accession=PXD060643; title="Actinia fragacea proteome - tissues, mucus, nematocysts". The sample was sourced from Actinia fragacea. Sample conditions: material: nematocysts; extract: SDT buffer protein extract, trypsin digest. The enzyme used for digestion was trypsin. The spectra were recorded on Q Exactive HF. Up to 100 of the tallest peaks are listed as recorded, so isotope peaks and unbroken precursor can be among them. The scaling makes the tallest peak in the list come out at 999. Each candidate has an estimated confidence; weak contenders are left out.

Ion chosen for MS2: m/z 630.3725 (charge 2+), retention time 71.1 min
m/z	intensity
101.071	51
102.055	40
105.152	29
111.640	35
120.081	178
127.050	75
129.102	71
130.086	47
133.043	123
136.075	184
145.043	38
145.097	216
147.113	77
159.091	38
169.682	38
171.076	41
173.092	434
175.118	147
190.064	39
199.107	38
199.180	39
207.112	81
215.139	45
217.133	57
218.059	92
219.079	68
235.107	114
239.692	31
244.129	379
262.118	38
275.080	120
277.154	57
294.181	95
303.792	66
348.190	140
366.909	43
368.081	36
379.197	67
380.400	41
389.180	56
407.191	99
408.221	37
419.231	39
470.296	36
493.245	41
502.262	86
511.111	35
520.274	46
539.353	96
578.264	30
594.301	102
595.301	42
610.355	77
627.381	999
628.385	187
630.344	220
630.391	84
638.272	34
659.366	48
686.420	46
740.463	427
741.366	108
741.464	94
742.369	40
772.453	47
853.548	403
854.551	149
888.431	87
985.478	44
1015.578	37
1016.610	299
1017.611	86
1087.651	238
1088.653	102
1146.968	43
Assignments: 175.118 is y1, 627.381 is y5, 740.463 is y6, 853.548 is y7, 1016.610 is y8, 1087.651 is y9, 173.092 is b2, 244.129 is b3, 407.191 is b4, 520.274 is b5, 610.355 is y5-NH3, 389.180 is b4-H2O, 502.262 is b5-H2O, 145.097 is a2, 379.197 is a4, 207.112 is int AY-CO, 235.107 is int AY, 277.154 is int YL, 348.190 is int AYL, 102.055 is Imm-E, 136.075 is Imm-Y, 628.385 is y5+i, 741.464 is y6+i, 854.551 is y7+i, 1017.611 is y8+i, 1088.653 is y9+i
Ranked matches: {"TAAYLIPLLER": "very high"}
Modifications: none | Error: +1.5 ppm | Intensity explained: 64% | Bond coverage: 6 of 10 | Source protein: RNA helicase (LOC116297162, A0A6P8I0E1) | Protein positions: 99-109